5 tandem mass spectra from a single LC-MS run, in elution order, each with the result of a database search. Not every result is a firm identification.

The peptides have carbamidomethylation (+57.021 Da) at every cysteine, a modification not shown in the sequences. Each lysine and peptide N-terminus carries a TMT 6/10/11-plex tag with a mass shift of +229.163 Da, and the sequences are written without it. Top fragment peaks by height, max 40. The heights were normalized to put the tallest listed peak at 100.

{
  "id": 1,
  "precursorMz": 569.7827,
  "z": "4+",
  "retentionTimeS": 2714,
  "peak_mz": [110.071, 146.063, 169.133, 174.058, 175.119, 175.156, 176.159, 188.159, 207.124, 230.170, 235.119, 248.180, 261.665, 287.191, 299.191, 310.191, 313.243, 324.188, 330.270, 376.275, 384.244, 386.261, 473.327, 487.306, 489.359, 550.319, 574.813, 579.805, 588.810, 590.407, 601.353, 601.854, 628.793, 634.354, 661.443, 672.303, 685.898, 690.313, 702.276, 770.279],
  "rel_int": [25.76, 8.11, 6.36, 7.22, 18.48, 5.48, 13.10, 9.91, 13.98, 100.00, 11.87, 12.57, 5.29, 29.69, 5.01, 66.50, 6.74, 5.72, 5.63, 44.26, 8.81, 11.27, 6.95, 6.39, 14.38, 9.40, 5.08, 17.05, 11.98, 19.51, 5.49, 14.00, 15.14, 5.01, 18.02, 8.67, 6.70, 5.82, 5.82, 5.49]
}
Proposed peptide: no reliable match

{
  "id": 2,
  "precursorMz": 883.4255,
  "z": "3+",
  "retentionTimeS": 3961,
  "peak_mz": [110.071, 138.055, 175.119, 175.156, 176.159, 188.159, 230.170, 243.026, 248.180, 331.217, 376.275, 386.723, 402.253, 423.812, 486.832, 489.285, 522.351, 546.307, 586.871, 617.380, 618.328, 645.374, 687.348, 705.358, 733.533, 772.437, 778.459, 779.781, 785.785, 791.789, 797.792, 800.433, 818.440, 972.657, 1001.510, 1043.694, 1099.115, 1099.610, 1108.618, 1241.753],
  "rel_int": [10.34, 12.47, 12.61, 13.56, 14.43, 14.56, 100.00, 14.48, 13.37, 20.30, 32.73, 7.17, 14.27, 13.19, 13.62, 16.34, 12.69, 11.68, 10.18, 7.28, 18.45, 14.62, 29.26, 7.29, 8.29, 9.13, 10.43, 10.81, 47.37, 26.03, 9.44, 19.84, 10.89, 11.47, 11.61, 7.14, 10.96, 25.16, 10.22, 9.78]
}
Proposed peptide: no confident match

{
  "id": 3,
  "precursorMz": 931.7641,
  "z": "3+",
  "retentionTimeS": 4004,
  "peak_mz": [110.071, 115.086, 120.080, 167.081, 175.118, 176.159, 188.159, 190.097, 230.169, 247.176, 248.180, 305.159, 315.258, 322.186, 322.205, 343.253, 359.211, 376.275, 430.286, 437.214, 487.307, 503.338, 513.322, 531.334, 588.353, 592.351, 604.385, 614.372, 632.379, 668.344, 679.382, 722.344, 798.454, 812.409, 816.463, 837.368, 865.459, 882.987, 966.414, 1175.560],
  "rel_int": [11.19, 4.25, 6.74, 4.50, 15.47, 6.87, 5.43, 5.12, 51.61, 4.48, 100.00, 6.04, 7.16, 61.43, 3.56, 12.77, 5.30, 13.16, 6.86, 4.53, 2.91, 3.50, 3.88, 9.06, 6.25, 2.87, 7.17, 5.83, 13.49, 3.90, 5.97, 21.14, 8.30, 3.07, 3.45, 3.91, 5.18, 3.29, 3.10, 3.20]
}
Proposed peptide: no confident match

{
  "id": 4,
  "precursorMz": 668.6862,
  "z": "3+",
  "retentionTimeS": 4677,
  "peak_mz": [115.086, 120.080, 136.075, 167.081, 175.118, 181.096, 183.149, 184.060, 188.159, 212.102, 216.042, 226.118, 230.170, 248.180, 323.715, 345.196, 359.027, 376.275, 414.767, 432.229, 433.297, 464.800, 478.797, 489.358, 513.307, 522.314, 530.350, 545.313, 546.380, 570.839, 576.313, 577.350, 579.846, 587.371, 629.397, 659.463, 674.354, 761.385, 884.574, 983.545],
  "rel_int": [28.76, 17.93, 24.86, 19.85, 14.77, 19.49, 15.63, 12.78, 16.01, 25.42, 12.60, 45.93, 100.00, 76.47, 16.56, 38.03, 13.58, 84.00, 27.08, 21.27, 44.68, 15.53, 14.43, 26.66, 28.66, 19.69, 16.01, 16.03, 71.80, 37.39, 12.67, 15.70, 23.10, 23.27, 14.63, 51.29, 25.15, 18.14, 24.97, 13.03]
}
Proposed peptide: unknown

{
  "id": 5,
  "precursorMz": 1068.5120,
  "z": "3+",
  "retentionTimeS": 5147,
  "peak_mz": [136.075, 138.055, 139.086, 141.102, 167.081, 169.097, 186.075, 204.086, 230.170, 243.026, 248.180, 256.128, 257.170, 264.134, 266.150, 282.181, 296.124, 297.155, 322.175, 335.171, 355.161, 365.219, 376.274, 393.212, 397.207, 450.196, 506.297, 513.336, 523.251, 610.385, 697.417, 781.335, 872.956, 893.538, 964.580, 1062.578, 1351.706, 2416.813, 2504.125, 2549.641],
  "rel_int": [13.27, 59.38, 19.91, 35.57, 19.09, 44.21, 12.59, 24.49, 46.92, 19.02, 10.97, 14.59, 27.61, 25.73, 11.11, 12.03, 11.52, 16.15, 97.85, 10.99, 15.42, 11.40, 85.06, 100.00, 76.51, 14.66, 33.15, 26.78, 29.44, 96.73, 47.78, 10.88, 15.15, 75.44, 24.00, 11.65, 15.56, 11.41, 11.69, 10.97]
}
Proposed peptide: none found

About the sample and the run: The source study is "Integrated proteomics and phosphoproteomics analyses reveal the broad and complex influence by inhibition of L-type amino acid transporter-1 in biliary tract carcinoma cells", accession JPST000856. The sample analysed here came from Homo sapiens. Enzyme used for proteolysis: trypsin. Tandem mass spectra were obtained on Q Exactive.